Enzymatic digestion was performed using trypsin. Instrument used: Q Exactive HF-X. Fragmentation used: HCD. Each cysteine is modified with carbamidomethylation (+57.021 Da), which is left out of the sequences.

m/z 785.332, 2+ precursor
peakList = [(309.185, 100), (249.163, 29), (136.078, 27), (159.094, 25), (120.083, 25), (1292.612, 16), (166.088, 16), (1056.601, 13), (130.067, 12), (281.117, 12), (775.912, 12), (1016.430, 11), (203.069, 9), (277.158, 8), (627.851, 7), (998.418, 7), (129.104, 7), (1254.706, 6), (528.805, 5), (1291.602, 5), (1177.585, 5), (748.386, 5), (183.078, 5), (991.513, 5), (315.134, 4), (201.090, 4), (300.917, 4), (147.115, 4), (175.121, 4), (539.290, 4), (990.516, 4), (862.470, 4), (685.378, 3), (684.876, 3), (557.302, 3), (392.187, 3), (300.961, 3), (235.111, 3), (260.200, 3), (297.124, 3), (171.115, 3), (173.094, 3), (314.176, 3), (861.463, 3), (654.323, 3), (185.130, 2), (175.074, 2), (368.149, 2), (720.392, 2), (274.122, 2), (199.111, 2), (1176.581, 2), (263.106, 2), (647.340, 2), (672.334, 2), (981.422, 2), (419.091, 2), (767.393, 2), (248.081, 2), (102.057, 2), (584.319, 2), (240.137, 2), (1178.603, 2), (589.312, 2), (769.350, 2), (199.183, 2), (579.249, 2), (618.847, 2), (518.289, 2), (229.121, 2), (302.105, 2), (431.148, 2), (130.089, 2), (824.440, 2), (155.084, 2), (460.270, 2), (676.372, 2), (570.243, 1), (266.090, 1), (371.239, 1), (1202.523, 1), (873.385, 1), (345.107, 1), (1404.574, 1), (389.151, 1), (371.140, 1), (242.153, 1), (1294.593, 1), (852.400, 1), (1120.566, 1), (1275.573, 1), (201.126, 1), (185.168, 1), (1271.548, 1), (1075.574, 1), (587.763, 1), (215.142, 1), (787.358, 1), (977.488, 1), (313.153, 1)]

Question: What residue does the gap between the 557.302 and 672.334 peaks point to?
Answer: Peak-to-peak difference 115.032; matches aspartate (D), residue mass 115.027.

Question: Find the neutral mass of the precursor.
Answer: The calculation (m/z − 1.00728) × 2 returns 1568.649 Da.

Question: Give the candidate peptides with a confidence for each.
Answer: EAEKVDDNDWSDF - confident

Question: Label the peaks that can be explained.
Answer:
a1+	102.057
imm(F)	120.083
imm(W)	159.094
y1+	166.088
a2+	173.094
b2-H2O+	183.078
b2+	201.090
y2-H2O+	263.106
y2+	281.117
int(DDN)	345.107
y3+	368.149
int(DWS-H2O)	371.140
int(DWS)	389.151
b5-H2O+	539.290
b5+	557.302
b6-H2O+	654.323
b6+	672.334
b7-H2O+	769.350
b7+	787.358
b9-H2O+	998.418
b9+	1016.430
b10+	1202.523
b12+	1404.574
Probably mixed in: YLDGEEITEEELK (2+, m/z 784.38): y1+ 147.115, y2+ 260.200, b2+ 277.158, b3+ 392.187, y4+ 518.289, y6+ 748.386, y7+ 861.463, y8+ 990.516, y10+ 1176.581, y11+ 1291.602